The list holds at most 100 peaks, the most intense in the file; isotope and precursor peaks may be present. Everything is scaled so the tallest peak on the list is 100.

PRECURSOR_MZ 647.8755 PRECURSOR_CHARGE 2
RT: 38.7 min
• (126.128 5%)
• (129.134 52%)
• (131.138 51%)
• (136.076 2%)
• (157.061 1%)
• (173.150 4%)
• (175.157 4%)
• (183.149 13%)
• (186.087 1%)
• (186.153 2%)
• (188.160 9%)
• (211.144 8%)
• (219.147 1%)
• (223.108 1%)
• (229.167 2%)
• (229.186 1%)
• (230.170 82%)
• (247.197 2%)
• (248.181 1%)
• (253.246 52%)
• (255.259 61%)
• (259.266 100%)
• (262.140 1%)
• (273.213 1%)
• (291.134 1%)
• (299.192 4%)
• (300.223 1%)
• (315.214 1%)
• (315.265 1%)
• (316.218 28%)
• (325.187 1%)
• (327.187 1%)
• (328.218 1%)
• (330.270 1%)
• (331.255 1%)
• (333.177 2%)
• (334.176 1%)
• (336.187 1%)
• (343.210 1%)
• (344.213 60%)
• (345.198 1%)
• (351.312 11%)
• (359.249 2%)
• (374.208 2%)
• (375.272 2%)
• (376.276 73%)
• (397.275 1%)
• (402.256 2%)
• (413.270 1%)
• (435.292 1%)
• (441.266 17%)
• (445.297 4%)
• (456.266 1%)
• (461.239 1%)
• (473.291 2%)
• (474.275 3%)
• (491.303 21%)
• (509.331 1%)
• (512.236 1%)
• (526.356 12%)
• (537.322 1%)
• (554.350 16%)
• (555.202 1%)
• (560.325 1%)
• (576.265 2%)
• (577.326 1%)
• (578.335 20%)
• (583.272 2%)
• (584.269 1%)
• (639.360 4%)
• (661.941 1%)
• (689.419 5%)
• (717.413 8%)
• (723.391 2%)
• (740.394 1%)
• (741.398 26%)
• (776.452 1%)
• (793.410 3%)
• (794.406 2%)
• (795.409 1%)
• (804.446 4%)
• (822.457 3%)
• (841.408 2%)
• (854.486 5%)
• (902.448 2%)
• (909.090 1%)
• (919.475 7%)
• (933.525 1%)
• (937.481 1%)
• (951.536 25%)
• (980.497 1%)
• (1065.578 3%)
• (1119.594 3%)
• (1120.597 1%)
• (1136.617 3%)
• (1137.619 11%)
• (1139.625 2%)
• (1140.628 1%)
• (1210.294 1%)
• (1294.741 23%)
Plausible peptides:
1. (+229.16)-NPIYSN(+0.98)K(+229.16) | 0.99
Mods: a TMT 6/10/11-plex tag on the N-terminus, deamidation on N6 and a TMT 6/10/11-plex tag on K7 | Theoretical neutral mass: 1293.7334 Da | Share of listed intensity explained: 64% | Backbone bonds with an ion: 6 of 6 | Order taken from the database: none
Assignments: [(230.170, "whole tag"), (376.276, "y1"), (344.213, "b1"), (129.134, "reporter"), (131.138, "reporter"), (316.218, "a1"), (741.398, "y4"), (951.536, "y6"), (1294.741, "prec"), (491.303, "y2"), (578.335, "y3"), (441.266, "b2"), (554.350, "b3"), (183.149, "internal PI-CO"), (526.356, "a3"), (717.413, "b4"), (211.144, "internal PI"), (919.475, "b6"), (854.486, "y5"), (689.419, "a4"), (126.128, "reporter"), (639.360, "prec-NH3^2"), (804.446, "b5"), (474.275, "y2-NH3"), (136.076, "Imm-Y"), (374.208, "internal PIY"), (359.249, "y1-NH3"), (473.291, "y2-H2O"), (576.265, "internal PIYSN(+0.98)"), (723.391, "y4-H2O"), (902.448, "b6-NH3"), (776.452, "a5"), (560.325, "y3-H2O"), (933.525, "y6-H2O"), (461.239, "internal PIYS"), (537.322, "b3-NH3"), (413.270, "a2")]

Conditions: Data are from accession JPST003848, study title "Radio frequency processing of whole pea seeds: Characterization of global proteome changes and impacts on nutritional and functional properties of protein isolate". This sample is of Lathyrus oleraceus subsp. oleraceus origin. The proteins had been digested by trypsin. Instrument for these spectra: Q Exactive.